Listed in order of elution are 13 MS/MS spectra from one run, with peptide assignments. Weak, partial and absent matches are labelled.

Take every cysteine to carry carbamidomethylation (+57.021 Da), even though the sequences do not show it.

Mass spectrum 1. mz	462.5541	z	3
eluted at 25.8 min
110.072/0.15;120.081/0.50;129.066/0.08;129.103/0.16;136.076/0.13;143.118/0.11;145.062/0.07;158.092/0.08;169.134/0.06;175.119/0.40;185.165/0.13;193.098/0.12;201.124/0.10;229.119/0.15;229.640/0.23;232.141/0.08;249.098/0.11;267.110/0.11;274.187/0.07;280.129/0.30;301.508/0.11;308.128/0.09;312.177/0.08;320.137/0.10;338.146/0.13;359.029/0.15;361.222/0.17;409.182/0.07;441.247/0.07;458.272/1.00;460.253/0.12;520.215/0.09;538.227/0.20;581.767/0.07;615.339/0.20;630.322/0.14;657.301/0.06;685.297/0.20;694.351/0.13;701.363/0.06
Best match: QAVYDDYERAR [possible]
Neutral mass: 1384.640 Da
Ion assignments:
136.076: Imm-Y
158.092: y1-NH3
175.119: y1
694.351: y5

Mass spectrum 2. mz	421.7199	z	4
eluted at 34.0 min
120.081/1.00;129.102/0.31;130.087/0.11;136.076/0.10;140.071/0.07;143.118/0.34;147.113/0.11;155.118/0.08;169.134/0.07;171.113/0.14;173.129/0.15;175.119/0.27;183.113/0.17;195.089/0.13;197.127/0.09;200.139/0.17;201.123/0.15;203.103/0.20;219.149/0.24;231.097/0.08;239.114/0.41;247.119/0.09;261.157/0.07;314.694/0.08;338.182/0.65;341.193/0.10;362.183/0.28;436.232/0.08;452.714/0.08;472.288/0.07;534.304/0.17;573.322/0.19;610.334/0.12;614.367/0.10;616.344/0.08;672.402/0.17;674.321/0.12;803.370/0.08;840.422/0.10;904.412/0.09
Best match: THVPVFVTESM[+15.9949]VGHK [confident]
Modified residues: oxidation on M11; Molecular formula: C75H118N20O22S; Precursor error: +3.2 ppm; Cleavages seen: 7 of 14; Neutral mass: 1682.850 Da
Ion assignments:
120.081: Imm-F
129.102: y1-H2O
130.087: y1-NH3
147.113: y1
169.134: int VP-CO
173.129: int VT-CO
183.113: int VT-H2O
195.089: int GH
197.127: int VP
201.123: int VT
203.103: int TE-CO
231.097: int TE
239.114: b2
338.182: b3
341.193: y3
452.714: y8++
534.304: b5
610.334: y6-CH4SO
803.370: y7
840.422: y8-CH4SO
904.412: y8

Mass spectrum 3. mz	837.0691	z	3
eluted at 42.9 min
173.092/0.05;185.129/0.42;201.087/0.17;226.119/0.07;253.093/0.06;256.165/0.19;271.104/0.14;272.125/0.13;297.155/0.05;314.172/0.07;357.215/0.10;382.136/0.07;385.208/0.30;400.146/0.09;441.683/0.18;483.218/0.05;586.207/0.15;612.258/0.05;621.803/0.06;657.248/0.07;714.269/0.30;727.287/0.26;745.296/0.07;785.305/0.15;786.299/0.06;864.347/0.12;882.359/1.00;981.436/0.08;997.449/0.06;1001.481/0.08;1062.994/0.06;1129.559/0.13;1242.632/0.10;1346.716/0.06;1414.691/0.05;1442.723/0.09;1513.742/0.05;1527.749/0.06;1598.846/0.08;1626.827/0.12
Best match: unknown
Neutral mass: 2508.185 Da

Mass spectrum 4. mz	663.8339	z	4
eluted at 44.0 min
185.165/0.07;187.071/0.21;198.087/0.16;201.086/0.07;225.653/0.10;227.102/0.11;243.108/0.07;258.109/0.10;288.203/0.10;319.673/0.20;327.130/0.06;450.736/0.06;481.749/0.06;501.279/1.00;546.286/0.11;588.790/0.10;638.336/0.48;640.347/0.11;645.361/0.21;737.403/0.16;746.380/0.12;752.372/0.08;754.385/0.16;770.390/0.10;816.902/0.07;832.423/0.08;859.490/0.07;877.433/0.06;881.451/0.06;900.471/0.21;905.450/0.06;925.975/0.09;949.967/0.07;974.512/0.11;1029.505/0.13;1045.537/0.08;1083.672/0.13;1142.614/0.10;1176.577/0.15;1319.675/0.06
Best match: GTGEAPELHKEDLVFEYVHPTQR [probable]
Modified residues: none; Molecular formula: C118H178N32O38; Precursor error: +3.2 ppm; Cleavages seen: 9 of 22; Neutral mass: 2651.306 Da
Ion assignments:
187.071: int GE
198.087: b3-H2O
201.086: int EA
227.102: int PE
258.109: int GEA
319.673: y5++
327.130: b4-H2O
450.736: y7++
501.279: y4
588.790: y9++
638.336: y5
737.403: y6
746.380: y18+++
752.372: y12++
816.902: y13++
900.471: y7
1029.505: y8
1176.577: y9

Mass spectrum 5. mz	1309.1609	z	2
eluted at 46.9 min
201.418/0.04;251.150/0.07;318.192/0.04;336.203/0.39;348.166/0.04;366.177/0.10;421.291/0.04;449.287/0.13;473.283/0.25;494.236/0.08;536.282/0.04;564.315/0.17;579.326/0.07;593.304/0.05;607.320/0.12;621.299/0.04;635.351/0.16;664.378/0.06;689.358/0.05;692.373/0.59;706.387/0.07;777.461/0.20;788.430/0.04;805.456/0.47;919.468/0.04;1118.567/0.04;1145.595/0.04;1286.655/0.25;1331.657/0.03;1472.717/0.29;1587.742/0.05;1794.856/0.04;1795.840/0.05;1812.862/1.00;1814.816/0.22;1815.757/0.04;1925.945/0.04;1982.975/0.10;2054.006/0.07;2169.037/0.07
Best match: unknown
Neutral mass: 2616.307 Da

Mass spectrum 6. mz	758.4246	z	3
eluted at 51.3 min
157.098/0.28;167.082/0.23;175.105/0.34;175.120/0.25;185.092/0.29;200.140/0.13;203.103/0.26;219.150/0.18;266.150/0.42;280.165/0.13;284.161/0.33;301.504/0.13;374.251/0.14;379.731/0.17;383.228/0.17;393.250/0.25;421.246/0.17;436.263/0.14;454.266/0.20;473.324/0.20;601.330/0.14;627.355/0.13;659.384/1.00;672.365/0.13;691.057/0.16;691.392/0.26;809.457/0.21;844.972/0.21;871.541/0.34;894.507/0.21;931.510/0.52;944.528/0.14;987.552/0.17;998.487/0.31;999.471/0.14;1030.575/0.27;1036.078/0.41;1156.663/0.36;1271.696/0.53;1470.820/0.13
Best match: no reliable match
Neutral mass: 2272.252 Da

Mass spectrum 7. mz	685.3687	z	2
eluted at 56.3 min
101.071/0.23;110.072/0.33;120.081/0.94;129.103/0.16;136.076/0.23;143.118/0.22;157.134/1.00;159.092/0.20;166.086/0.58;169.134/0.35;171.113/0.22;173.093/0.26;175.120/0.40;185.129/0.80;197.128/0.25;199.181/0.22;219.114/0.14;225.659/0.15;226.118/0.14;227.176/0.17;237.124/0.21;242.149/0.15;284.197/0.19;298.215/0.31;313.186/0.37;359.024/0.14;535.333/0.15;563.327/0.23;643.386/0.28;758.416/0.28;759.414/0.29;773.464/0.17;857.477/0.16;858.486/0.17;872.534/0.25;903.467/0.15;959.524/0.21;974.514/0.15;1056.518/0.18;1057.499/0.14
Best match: unknown
Neutral mass: 1368.723 Da

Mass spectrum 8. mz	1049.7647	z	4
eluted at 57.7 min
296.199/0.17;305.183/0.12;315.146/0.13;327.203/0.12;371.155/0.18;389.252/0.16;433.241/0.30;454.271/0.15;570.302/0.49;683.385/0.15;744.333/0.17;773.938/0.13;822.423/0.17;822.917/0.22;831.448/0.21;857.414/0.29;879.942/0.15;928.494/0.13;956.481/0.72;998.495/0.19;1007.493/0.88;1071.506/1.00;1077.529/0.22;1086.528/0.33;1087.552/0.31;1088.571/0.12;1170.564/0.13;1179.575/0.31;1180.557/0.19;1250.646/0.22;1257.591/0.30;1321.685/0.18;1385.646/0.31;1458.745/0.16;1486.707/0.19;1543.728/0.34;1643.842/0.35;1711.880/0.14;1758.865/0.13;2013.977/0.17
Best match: unknown
Neutral mass: 4195.030 Da

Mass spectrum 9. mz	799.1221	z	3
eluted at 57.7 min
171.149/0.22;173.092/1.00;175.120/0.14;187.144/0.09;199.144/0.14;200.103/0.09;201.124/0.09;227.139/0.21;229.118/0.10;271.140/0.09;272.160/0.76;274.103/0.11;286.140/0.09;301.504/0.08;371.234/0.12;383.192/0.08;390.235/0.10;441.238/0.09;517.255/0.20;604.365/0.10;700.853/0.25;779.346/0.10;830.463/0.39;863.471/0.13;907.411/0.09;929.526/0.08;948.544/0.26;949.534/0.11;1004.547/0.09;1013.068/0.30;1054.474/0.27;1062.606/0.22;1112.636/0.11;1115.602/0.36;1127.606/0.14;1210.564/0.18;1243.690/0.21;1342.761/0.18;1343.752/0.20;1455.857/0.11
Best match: TAVVEGLAQAIVKGEVPETLKDK [confident]
Modified residues: none; Molecular formula: C106H183N27O35; Precursor error: +3.1 ppm; Cleavages seen: 12 of 22; Neutral mass: 2394.344 Da
Ion assignments:
171.149: int VV-CO
173.092: b2
199.144: int VV
200.103: int AQ
201.124: int VE-CO
229.118: int VE
271.140: int AQA
272.160: b3
286.140: int VEG
371.234: b4
383.192: int GEVP
390.235: y3
441.238: int PETL
604.365: y5
830.463: y7
929.526: y8
948.544: y18++
1004.547: y19-NH3++
1013.068: y19++
1062.606: y20++
1115.602: y10
1243.690: y11
1342.761: y12
1455.857: y13

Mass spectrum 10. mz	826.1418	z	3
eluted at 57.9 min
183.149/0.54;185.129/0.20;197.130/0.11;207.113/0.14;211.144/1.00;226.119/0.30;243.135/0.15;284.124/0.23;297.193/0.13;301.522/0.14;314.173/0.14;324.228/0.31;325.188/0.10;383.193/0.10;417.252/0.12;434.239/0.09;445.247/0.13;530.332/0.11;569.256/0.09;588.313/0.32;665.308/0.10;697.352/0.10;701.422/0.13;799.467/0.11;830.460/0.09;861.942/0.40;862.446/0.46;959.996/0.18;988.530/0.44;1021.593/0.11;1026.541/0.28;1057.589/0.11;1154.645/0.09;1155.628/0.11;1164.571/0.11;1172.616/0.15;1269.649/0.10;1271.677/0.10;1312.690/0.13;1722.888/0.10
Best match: unidentified
Neutral mass: 2475.404 Da
Part of the spectrum fits: YAPLLPVPADVADKPNLNPGWTK [z=3] - y3 434.239, b4 445.247, y5 588.313, y9 1026.541, y16 1722.888

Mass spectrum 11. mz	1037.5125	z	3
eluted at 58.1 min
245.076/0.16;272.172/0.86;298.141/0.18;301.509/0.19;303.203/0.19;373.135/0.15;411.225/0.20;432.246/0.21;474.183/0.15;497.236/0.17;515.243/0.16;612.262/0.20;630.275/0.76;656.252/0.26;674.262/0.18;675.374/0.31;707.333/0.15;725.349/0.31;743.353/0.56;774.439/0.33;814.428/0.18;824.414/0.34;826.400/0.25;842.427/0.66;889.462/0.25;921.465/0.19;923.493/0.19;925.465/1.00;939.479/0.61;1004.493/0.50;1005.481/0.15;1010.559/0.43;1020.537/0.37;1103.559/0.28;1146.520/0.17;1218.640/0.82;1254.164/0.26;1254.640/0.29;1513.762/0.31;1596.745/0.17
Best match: none found
Neutral mass: 3109.516 Da

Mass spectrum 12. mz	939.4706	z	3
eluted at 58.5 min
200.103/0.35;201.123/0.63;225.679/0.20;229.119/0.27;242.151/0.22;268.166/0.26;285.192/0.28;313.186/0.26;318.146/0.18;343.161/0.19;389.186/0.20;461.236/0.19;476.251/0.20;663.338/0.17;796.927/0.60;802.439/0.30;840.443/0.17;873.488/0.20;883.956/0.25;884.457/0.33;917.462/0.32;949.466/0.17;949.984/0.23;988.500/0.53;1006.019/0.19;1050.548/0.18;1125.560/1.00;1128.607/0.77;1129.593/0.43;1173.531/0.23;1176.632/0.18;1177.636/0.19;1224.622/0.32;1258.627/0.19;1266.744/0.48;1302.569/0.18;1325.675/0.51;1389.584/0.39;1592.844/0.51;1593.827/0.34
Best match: no peptide assigned
Neutral mass: 2815.390 Da

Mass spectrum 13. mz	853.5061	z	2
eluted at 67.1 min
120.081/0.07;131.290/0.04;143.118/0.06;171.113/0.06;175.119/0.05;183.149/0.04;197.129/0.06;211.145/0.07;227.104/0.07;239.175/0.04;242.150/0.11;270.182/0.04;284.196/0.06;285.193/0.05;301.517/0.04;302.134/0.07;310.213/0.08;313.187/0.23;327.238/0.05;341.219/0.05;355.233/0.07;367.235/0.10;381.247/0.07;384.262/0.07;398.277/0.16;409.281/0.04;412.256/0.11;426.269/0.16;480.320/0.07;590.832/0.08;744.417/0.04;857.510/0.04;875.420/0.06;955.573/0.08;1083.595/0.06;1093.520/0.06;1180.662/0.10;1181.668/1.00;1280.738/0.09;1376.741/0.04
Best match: AALGLVPETPIVAWLR [probable]
Modified residues: none; Molecular formula: C81H132N20O20; Precursor error: +2.9 ppm; Cleavages seen: 5 of 15; Neutral mass: 1704.998 Da
Ion assignments:
143.118: int LG-CO
171.113: int LG
175.119: y1
183.149: int PI-CO
197.129: int VP
211.145: int PI
227.104: int PE
242.150: int ALG
270.182: int GLV
284.196: int LGL
285.193: a4
310.213: int LVP
313.187: b4
355.233: int ALGL
367.235: int GLVP
381.247: int PIVA
398.277: a5
426.269: b5
955.573: y8
1181.668: y10
1280.738: y11

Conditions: Sample from Streptomyces peucetius subsp. caesius. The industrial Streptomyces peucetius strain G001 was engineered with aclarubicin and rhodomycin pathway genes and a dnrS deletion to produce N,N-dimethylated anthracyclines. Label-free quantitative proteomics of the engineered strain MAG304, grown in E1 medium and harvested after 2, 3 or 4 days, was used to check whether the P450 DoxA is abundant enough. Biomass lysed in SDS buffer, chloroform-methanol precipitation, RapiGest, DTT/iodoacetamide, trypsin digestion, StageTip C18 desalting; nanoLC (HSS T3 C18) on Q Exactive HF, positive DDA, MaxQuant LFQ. Proteolytic enzyme: trypsin. Spectra were acquired by HCD fragmentation; the instrument was Q Exactive HF.